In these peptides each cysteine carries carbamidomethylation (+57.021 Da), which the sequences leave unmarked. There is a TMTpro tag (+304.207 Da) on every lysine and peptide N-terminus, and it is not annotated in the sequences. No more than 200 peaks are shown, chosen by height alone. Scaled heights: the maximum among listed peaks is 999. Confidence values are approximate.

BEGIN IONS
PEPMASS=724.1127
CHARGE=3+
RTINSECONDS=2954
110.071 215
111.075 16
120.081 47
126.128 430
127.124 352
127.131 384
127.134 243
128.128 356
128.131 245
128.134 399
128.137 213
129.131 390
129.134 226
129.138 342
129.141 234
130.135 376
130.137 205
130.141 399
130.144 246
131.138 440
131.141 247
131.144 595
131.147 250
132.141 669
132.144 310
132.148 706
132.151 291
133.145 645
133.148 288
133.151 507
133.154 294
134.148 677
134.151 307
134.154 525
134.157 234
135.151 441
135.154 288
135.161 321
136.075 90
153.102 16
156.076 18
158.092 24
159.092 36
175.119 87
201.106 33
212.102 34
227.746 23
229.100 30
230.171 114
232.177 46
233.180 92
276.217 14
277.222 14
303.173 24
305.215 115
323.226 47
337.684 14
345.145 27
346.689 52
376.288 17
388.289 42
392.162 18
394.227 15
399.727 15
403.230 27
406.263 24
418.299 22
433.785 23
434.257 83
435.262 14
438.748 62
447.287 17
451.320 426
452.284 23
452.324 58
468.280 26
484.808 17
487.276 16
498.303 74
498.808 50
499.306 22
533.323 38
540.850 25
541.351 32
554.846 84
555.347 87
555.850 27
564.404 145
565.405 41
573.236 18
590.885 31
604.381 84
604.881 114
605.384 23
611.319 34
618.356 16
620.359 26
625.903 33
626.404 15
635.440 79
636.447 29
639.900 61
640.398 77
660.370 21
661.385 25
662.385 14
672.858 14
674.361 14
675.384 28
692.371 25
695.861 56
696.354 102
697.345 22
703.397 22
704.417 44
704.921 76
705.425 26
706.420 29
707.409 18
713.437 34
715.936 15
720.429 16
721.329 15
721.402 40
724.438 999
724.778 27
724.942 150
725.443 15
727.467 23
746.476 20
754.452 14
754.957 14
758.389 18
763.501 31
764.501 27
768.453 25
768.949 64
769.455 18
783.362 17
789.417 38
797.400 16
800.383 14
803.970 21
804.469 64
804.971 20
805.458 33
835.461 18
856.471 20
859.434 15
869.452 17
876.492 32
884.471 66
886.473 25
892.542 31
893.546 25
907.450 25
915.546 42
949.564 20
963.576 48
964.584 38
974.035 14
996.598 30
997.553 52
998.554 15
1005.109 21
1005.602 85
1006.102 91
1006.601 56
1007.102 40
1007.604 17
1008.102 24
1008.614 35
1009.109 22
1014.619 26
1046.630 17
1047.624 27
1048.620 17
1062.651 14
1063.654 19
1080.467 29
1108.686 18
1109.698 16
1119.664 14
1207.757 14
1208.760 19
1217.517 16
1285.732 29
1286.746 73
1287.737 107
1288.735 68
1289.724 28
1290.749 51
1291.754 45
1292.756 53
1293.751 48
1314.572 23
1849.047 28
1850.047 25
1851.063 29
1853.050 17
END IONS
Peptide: KEELVAEQALK (0.50); KEELVAEQAIK (0.50)
Leucine and isoleucine cannot be told apart here.
Measured neutral mass: 2169.316 Da
Ions assigned (first sequence):
  451.320 y1+
  564.404 y2+
  635.440 y3+
  763.501 y4+
  892.542 y5+
  963.576 y6+
  1062.651 y7+
  433.785 b2++
  498.303 b3++
  1108.686 b4+
  554.846 b4++
  1207.757 b5+
  604.381 b5++
  639.900 b6++
  704.417 b7++
  768.453 b8++
  803.970 b9++
  746.476 y4-NH3+
  1287.737 y9-NH3+
  305.215 whole tag
  126.128 reporter
  127.124 reporter
  127.131 reporter
  127.134 reporter
  128.128 reporter
  128.131 reporter
  128.134 reporter
  128.137 reporter
  129.131 reporter
  129.134 reporter
  129.138 reporter
  129.141 reporter
  130.135 reporter
  130.137 reporter
  130.141 reporter
  130.144 reporter
  131.138 reporter
  131.141 reporter
  131.144 reporter
  131.147 reporter
  132.141 reporter
  132.144 reporter
  132.148 reporter
  132.151 reporter
  133.145 reporter
  133.148 reporter
  133.151 reporter
  133.154 reporter
  134.148 reporter
  134.151 reporter
  134.154 reporter
  134.157 reporter
  135.151 reporter
  135.154 reporter
  135.161 reporter
  452.324 y1+ iso1
  498.808 b3++ iso1
  499.306 b3++ iso2
  555.347 b4++ iso1
  555.850 b4++ iso2
  565.405 y2+ iso1
  604.881 b5++ iso1
  605.384 b5++ iso2
  636.447 y3+ iso1
  640.398 b6++ iso1
  764.501 y4+ iso1
  893.546 y5+ iso1
  964.584 y6+ iso1
  1109.698 b4+ iso1
  1208.760 b5+ iso1
  1288.735 y9-NH3+ iso1

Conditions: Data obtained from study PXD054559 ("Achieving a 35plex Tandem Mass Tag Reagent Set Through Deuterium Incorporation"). Origin (species): Homo sapiens. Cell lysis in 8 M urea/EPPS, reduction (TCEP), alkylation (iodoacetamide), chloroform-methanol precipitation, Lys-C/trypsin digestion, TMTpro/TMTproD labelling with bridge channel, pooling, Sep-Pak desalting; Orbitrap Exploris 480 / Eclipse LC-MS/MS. Conditions of this sample: material: cells. Proteins were proteolysed with trypsin. Dissociation method: HCD.